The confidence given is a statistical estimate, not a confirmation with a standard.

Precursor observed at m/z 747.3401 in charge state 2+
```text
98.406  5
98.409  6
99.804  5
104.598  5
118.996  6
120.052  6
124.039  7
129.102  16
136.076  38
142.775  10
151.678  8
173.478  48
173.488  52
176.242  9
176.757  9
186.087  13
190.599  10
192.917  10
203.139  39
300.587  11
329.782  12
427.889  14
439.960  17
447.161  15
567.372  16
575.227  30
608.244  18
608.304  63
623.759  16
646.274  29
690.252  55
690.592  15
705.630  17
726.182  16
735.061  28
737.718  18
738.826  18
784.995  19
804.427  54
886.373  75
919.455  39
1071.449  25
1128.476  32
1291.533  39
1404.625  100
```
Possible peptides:
- GM[Oxidation]QNQDPVGQGYLA (99%)
Chemical formula: C62H96N18O23S
Theoretical neutral mass: 1492.6616 Da
Precursor mass error: +2.7 ppm
Explained intensity: 58%
Cleavages seen: 8 of 13
From protein: Transcriptional activator GLI3 (GLI3, P10071)
Protein positions: 1311-1324
Taxon: Homo sapiens
Measured neutral mass: 1492.666 Da
Residues the ladder does not order: G1-N4, P7-V8, G9-Q10
Peak labels: 136.076 (imm(Y)); 186.087 (int. GQ); 203.139 (y(2)); 447.161 (b(4)); 575.227 (b(5)); 608.304 (y(6)); 690.252 (b(6)); 738.826 (precursor-NH3++); 804.427 (y(8)); 886.373 (b(8)); 919.455 (y(9)); 1071.449 (b(10)); 1128.476 (b(11)); 1291.533 (b(12)); 1404.625 (b(13))

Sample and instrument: Origin (species): Homo sapiens. Sample details: run type: fraction series; strain: SK-N-MC expressing HLA-A*02:01; material: cells; health: Ewing sarcoma; treatment: untreated; extract: HLA class I peptides (bb7.2 immunoprecipitation); fraction: 7. Measurement was carried out with no protease digestion. The instrument used was Orbitrap Fusion.